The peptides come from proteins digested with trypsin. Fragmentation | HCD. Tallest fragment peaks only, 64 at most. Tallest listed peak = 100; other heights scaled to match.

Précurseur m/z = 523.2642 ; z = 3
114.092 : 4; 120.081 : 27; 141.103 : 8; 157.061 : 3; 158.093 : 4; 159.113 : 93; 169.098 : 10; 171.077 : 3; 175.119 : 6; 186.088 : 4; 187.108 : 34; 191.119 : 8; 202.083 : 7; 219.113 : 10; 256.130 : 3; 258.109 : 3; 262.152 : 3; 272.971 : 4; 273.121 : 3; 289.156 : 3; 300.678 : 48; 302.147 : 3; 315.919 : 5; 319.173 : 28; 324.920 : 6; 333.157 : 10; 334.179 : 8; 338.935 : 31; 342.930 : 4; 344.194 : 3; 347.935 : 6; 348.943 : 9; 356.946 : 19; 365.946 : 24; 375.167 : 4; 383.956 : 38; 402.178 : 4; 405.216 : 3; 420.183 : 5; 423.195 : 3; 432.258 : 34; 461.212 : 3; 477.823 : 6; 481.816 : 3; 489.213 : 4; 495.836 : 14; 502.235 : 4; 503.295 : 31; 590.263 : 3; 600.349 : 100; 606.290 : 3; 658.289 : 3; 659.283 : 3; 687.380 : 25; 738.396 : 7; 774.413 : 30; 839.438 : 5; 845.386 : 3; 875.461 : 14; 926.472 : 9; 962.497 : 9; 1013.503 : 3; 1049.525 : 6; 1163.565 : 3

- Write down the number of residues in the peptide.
  Peptide length = 16 residues.

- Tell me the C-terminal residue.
  R, arginine.

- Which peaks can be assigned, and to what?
  175.119 (y1 +R), 262.152 (y2 +S), 319.173 (y3 +G), 432.258 (y4 +L), 503.295 (y5 +A), 600.349 (y6 +P), 300.678 (y6^2), 687.380 (y7 +S), 344.194 (y7^2), 774.413 (y8 +S), 875.461 (y9 +T), 962.497 (y10 +S), 1049.525 (y11 +S), 1163.565 (y12 +N), 187.108 (b2 +SV), 334.179 (b3 +F), 405.216 (b4 +A), 606.290 (b6 +NS), 158.093 (y1-17), 302.147 (y3-17), 169.098 (b2-18), 502.235 (b5-17), 159.113 (a2), 186.088 (int AN), 191.119 (int FA-28), 202.083 (int NS), 219.113 (int FA), 256.130 (int SPA), 273.121 (int ANS), 333.157 (int FAN), 120.081 (imm(F))

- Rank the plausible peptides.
  1) SVFANSSTSSPALGSR: very strong

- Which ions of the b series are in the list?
  b2, b3, b4 and b6.

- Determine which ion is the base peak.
  Identity of m/z 600.349: y6 - the last 6 residues (PALGSR), charge 1+.

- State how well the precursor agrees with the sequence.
  theoretical_mz=523.2619; error=+4.4 ppm.

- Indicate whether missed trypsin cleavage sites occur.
  No site was missed.